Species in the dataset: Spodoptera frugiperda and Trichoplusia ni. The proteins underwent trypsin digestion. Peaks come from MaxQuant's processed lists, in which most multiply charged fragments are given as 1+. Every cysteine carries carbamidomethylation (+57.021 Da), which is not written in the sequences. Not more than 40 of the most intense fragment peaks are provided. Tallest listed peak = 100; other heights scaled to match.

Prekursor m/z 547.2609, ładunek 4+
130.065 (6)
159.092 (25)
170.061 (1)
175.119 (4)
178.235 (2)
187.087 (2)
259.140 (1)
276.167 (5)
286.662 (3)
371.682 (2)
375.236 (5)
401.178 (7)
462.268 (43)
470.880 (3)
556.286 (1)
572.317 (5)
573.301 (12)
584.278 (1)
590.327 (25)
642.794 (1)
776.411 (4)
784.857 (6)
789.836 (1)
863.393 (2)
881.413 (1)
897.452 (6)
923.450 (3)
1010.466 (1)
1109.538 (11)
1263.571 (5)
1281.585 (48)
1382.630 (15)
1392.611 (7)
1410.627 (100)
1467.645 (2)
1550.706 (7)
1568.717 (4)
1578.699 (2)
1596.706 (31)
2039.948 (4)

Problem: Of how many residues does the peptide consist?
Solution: 18 amino acid residues.

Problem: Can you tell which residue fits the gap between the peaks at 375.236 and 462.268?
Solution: The gap comes to 87.032. The residue that fits is serine (S), residue mass 87.032.

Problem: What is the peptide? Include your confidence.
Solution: REDKPRDPDGDEWQSVTR
How sure: 99%
Runners-up: none in contention

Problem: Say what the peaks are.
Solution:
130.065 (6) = unknown
159.092 (25) = imm W
170.061 (1) = unknown
175.119 (4) = y1
178.235 (2) = unknown
187.087 (2) = unknown
259.140 (1) = y2-NH3
276.167 (5) = y2
286.662 (3) = y5-H2O++
371.682 (2) = unknown
375.236 (5) = y3
401.178 (7) = b3
462.268 (43) = y4
470.880 (3) = b12+++
556.286 (1) = unknown
572.317 (5) = y5-H2O
573.301 (12) = y5-NH3
584.278 (1) = unknown
590.327 (25) = y5
642.794 (1) = unknown
776.411 (4) = y6
784.857 (6) = unknown
789.836 (1) = unknown
863.393 (2) = unknown
881.413 (1) = unknown
897.452 (6) = b7
923.450 (3) = unknown
1010.466 (1) = unknown
1109.538 (11) = b9
1263.571 (5) = b11-H2O
1281.585 (48) = b11
1382.630 (15) = a12
1392.611 (7) = b12-H2O
1410.627 (100) = b12
1467.645 (2) = unknown
1550.706 (7) = unknown
1568.717 (4) = a13
1578.699 (2) = b13-H2O
1596.706 (31) = b13
2039.948 (4) = unknown

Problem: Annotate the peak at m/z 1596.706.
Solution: mz=1596.706; ion=b13; description=the first 13 residues (REDKPRDPDGDEW), charge 1+

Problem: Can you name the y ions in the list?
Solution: y1, y2, y3, y4, y5 and y6.

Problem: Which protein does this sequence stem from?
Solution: Eukaryotic translation initiation factor 3 subunit A (LOC113502878, A0A7E5WI27, Trichoplusia ni), residues 1162 to 1179.

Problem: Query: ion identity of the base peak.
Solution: What appears at m/z 1410.627 is b12, namely the first 12 residues (REDKPRDPDGDE), charge 1+.